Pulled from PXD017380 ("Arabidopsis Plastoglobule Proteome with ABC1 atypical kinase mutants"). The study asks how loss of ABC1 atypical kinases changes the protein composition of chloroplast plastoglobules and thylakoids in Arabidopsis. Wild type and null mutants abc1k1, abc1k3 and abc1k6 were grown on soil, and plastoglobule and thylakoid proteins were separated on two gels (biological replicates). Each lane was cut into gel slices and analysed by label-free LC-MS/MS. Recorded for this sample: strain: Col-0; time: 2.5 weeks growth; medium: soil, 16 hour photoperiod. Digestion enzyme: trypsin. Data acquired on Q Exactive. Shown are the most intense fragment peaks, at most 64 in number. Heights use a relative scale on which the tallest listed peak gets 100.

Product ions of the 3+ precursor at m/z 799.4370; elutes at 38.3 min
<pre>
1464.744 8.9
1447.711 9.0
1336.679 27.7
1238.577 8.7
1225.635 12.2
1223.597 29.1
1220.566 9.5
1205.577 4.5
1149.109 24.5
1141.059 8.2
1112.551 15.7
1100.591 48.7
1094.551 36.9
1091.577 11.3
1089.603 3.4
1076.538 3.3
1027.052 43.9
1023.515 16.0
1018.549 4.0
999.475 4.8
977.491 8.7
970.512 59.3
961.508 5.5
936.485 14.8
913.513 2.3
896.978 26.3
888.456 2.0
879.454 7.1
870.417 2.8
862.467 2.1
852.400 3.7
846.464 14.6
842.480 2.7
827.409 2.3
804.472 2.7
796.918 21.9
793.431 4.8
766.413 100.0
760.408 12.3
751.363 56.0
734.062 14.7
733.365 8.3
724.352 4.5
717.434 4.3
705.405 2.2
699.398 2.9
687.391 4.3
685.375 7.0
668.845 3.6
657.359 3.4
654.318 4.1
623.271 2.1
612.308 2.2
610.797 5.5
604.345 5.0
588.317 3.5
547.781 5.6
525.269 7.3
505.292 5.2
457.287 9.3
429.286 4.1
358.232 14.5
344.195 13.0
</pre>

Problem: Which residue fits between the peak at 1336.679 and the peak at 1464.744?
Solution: Spacing 128.065 -> glutamine (Q), residue mass 128.059.

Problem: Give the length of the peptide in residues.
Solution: 22 residues.

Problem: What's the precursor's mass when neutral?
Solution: (m/z − 1.00728) × 3 = 2395.289 Da.

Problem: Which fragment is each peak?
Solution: [(344.195, "b3"), (429.286, "a4"), (457.287, "b4"), (525.269, "y5"), (547.781, "y11++"), (604.345, "b5"), (612.308, "y12++"), (654.318, "y6"), (668.845, "y13++"), (687.391, "b12++"), (705.405, "b6"), (724.352, "y14-NH3++"), (733.365, "y7-H2O"), (734.062, "y20+++"), (751.363, "y7"), (766.413, "y21+++"), (793.431, "prec-H2O+++"), (796.918, "y15++"), (804.472, "b7"), (846.464, "y16++"), (879.454, "y8"), (888.456, "y17-NH3++"), (896.978, "y17++"), (936.485, "y9"), (961.508, "y18-H2O++"), (970.512, "y18++"), (1018.549, "y19-NH3++"), (1023.515, "y10"), (1027.052, "y19++"), (1076.538, "y11-H2O"), (1091.577, "y20-H2O++"), (1094.551, "y11"), (1100.591, "y20++"), (1149.109, "y21++"), (1205.577, "y12-H2O"), (1223.597, "y12"), (1336.679, "y13"), (1447.711, "y14-NH3"), (1464.744, "y14")]

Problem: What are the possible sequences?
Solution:
#1 VPFLFTVKQLEASGKPESFSGK: 0.99